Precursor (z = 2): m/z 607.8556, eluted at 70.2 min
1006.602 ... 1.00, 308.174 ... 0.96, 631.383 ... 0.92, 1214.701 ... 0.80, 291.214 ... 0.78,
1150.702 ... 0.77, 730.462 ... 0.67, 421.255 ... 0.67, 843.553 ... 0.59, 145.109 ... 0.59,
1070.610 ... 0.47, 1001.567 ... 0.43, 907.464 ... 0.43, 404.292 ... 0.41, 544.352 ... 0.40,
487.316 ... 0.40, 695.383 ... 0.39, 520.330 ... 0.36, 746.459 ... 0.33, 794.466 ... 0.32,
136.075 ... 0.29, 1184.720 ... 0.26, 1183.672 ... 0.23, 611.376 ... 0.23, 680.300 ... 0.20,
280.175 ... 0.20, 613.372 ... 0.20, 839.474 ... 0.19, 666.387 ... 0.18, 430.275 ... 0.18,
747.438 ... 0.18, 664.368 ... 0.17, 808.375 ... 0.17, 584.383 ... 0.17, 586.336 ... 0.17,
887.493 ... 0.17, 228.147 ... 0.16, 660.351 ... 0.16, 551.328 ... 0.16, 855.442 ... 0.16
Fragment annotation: 308.174 -> b1, 631.383 -> y5-64, 1214.701 -> parent, 291.214 -> y1, 421.255 -> b2, 145.109 -> whole tag, 404.292 -> y2, 544.352 -> y4-64, 695.383 -> y5, 520.330 -> b3, 794.466 -> y6, 136.075 -> Imm-Y, 280.175 -> a1, 664.368 -> b5, 551.328 -> y3
Plausible peptides:
#1 (itraq4)-YIVSGM(ox)LK(itraq4) (confidence 0.99)
Modifications: an iTRAQ 4-plex tag on the N-terminus, oxidation on M6 and an iTRAQ 4-plex tag on K8
Formula: C50[13C]6H95N11[15N]2O14S
Monoisotopic mass: 1213.6984 Da
Precursor error: -1.5 ppm
Backbone bonds with an ion: 6 of 7
From protein: Major outer membrane protein 40 (omp40, Q9Z4J5)
Position in protein: 223-230
Order taken from the database: S4-G5

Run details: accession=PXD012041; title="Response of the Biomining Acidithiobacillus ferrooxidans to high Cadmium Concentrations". This sample is of Acidithiobacillus ferrooxidans ATCC 53993 origin. Proteins were digested with trypsin. The instrument in this experiment was TripleTOF 5600.